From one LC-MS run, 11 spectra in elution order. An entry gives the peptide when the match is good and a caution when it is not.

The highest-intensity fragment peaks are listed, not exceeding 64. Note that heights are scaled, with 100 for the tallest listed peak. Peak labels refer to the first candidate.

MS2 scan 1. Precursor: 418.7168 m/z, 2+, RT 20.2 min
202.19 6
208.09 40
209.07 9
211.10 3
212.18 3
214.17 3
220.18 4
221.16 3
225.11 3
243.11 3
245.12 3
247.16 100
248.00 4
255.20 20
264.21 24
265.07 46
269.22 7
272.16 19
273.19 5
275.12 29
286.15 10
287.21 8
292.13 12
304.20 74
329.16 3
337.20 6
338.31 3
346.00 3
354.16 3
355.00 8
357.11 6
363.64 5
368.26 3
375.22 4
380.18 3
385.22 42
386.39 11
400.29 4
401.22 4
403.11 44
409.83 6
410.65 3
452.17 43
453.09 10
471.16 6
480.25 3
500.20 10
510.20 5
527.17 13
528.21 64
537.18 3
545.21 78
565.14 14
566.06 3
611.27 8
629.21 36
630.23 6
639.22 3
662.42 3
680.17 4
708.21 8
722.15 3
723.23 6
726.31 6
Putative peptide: unknown

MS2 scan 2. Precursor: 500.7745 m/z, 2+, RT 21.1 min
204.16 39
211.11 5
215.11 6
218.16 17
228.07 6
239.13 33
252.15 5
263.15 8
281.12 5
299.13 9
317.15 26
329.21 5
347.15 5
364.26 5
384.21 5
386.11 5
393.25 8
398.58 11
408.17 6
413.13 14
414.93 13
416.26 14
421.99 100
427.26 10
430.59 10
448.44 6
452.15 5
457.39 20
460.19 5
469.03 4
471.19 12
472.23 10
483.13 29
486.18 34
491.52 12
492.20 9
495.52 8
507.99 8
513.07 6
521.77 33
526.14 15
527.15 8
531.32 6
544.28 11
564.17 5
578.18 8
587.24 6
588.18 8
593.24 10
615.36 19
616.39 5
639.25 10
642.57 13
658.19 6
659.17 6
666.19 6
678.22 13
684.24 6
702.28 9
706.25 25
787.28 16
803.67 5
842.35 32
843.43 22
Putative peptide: no peptide assigned

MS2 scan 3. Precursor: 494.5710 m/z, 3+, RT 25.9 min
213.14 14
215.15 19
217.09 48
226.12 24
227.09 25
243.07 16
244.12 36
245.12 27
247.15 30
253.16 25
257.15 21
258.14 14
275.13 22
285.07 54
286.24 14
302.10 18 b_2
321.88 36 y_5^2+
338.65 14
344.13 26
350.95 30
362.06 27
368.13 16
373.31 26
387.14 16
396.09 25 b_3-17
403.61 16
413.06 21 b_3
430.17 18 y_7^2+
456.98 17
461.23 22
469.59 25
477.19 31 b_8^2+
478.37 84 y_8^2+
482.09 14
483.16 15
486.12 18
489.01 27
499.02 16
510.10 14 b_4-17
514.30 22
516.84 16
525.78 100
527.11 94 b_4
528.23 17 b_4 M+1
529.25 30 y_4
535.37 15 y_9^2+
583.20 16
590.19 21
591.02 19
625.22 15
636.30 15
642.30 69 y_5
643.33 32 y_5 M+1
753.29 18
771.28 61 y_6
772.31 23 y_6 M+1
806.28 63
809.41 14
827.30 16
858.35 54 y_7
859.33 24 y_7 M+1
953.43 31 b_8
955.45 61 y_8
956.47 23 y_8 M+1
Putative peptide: WDQ(-nh3)NPSELRPEK (low) / WDQN(-nh3)PSELRPEK (very low)
These differ only in where the modification sits.

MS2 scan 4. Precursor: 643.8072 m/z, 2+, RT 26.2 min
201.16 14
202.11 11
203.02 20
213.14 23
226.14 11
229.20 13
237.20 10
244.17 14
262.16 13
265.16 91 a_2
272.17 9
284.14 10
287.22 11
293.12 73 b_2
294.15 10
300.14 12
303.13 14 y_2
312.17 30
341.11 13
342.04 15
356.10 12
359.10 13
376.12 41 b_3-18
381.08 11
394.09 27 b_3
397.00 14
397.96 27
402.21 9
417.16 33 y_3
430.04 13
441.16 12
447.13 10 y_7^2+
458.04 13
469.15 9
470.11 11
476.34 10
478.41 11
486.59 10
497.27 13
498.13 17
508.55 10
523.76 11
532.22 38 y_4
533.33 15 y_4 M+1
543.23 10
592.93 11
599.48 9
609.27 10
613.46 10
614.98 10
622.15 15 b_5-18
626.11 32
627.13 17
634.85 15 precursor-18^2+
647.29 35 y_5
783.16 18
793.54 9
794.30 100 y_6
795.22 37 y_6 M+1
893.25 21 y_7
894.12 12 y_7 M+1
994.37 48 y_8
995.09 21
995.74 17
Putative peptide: YETVFDDNKR (high)
Taxon: Bacillus subtilis

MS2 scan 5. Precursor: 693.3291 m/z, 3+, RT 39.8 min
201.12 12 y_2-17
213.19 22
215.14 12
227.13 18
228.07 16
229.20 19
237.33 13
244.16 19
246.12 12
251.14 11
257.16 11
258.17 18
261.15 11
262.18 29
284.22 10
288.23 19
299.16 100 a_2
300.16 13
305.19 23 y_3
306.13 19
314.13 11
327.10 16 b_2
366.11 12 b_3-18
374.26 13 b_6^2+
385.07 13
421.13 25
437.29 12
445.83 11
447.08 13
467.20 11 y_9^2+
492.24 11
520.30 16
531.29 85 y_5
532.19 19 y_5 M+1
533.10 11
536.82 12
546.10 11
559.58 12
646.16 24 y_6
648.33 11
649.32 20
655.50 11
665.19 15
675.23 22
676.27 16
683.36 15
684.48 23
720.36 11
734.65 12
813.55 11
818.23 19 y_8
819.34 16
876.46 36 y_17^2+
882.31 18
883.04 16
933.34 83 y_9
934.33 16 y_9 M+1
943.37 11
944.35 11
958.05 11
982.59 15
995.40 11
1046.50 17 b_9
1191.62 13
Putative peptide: YYGLLHVEAVN(deam)GDDPESAK (fairly high)
Taxon: Bacillus subtilis

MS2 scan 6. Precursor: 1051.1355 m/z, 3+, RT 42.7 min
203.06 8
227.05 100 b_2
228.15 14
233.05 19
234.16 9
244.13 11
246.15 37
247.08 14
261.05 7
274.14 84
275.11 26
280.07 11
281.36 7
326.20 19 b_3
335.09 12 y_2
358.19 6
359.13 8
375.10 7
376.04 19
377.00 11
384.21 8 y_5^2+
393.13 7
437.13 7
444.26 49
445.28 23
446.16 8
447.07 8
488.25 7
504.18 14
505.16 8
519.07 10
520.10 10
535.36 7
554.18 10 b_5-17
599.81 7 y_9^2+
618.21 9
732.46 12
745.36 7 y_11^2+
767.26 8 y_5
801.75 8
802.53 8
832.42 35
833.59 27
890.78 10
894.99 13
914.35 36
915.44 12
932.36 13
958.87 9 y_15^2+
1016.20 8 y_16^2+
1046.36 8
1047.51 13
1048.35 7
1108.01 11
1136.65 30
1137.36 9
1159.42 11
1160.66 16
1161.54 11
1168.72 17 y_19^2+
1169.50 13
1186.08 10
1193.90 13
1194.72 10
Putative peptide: ILVMNEDGTM(ox)NENALQYQGMDRFEC(cam)R at M+1 (low) / ILVM(ox)NEDGTMNENALQYQGMDRFEC(cam)R at M+1 (very low)
These differ only in where the modification sits.
Taxon: Bacillus subtilis

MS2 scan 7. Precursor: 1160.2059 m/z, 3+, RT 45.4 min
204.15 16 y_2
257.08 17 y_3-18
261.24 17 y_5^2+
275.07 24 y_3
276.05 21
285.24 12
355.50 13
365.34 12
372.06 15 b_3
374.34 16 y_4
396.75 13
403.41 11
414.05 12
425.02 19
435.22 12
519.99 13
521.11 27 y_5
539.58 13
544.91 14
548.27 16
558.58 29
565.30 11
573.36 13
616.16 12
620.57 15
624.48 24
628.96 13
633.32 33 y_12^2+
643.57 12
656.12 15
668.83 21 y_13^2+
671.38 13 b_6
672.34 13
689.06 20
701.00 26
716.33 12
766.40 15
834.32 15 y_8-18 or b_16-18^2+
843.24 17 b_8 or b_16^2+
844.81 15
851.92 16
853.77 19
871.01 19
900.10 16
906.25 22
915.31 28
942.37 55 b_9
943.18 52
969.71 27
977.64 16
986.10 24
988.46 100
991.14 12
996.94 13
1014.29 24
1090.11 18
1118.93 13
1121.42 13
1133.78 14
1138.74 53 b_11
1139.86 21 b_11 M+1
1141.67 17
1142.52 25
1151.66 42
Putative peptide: YHAGEIDGVPVPAYTDEDNVAPDSNTETFVAGK (fairly high)
Taxon: Bacillus subtilis

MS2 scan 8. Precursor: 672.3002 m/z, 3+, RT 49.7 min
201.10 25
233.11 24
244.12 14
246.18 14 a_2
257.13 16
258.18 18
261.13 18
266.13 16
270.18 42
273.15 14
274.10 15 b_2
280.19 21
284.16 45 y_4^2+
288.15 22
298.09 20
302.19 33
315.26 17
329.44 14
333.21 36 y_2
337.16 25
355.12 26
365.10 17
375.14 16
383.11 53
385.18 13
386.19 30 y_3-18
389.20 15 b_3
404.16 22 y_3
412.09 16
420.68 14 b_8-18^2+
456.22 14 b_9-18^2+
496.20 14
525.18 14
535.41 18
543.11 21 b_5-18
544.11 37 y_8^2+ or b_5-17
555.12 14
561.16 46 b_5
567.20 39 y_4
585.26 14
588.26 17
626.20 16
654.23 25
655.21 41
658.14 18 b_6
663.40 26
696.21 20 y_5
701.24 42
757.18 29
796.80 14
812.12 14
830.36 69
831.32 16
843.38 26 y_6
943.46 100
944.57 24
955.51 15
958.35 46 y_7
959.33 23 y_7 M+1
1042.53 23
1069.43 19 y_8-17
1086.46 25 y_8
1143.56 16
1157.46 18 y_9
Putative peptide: WSN(deam)GDPVTAQDFEYAWK (fairly high)
Taxon: Bacillus subtilis

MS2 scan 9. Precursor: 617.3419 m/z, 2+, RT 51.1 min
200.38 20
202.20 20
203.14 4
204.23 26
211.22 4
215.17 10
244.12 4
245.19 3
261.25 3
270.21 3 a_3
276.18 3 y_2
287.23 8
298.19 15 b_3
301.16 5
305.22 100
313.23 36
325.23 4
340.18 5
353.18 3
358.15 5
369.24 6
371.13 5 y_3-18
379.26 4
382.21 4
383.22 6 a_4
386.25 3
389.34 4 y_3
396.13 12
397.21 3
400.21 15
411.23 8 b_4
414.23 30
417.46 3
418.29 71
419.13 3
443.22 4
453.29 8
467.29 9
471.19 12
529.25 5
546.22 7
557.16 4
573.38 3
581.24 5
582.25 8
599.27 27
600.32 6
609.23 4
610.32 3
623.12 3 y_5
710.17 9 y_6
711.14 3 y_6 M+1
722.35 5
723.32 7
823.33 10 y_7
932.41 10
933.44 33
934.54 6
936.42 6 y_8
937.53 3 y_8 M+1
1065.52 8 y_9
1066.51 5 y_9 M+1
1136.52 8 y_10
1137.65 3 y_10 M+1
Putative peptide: PAELLSSFLEK (fairly high)
Taxon: Bacillus subtilis

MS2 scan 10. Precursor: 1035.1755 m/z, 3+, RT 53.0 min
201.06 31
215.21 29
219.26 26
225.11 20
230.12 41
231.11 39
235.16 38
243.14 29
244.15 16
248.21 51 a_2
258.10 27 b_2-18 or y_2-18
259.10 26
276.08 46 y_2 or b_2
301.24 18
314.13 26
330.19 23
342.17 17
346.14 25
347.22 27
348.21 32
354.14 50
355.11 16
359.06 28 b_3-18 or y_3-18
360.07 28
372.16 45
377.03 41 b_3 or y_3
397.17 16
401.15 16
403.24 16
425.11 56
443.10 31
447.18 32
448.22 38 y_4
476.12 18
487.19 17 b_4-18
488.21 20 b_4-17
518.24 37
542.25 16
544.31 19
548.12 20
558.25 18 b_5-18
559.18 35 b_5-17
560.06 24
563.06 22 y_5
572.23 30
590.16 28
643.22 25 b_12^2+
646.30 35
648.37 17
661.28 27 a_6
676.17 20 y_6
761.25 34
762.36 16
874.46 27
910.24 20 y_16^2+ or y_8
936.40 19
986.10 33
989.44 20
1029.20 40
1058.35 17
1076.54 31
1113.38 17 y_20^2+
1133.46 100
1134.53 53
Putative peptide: QFTQALSTAAQHPHMPIADFSFLDATEK at M+1 (medium)

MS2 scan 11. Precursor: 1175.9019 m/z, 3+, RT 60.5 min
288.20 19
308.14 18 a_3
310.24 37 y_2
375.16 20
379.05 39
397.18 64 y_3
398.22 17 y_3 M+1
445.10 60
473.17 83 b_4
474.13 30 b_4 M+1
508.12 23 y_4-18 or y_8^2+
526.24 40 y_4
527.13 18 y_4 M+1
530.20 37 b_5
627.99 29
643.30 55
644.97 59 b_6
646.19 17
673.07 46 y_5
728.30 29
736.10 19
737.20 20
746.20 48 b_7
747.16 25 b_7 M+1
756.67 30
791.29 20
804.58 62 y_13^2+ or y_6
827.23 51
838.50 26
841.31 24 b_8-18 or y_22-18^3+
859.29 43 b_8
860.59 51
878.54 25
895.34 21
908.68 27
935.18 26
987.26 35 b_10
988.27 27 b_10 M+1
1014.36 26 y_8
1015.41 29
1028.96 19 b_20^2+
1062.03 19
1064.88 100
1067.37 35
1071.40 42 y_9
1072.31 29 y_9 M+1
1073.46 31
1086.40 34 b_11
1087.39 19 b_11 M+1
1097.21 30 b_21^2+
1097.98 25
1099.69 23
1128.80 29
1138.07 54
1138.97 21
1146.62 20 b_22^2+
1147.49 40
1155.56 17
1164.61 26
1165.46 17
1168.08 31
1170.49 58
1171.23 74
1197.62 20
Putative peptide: N(deam)GYHGDTIGAVSVGSIELFHHVYGPLMFESYK (fairly high)
Taxon: Bacillus subtilis

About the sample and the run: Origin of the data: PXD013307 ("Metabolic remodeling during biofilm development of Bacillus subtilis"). Sample: Bacillus subtilis subsp. subtilis NCIB 3610 = ATCC 6051 = DSM 10. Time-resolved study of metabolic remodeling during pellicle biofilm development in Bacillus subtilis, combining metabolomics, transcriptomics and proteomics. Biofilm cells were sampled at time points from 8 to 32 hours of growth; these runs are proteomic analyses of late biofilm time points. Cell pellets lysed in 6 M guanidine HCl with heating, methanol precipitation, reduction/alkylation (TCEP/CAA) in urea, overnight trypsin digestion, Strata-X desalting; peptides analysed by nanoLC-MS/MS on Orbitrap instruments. Experimental condition: strain: NCIB 3610; material: pellicle biofilm cells; time: 32 h. Enzyme: trypsin. The data were collected using HCD fragmentation. Fragment masses are of low resolution, good to about 0.5 m/z.